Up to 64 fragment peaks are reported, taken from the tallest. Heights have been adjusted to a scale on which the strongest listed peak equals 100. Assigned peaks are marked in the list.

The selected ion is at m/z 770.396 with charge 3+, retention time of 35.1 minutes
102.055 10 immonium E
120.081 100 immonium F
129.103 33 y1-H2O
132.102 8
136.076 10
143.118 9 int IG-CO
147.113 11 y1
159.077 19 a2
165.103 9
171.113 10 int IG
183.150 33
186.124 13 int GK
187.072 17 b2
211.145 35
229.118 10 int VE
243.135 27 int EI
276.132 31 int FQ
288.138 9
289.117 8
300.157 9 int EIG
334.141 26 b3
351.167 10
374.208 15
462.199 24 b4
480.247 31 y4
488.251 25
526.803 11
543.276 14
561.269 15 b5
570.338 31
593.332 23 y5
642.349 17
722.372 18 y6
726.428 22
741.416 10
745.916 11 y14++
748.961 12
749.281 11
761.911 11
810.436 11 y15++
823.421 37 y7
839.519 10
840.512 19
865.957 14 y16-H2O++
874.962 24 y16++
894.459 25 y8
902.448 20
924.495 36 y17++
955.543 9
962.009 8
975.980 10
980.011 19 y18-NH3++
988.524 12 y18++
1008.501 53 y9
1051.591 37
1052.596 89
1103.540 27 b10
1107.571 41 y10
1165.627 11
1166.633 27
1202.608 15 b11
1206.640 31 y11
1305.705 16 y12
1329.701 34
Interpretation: DAFQVEEGKVVVNATEIGFEK
Confidence: very strong, 99%
PTMs: none
Elemental formula: C103H161N25O35
Backbone bonds with an ion: 16 of 20
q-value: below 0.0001
Organism: Methanococcus maripaludis

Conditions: Species listed for the study: Nitratidesulfovibrio vulgaris str. Hildenborough and Methanococcus maripaludis S2. Conditions of this sample: treatment: monoculture; material: whole cells; medium: CCMA medium, anaerobic, 37 °C; time: stationary phase. Protease: trypsin. The mass spectrometer used was Orbitrap Exploris 480, with HCD as the fragmentation method.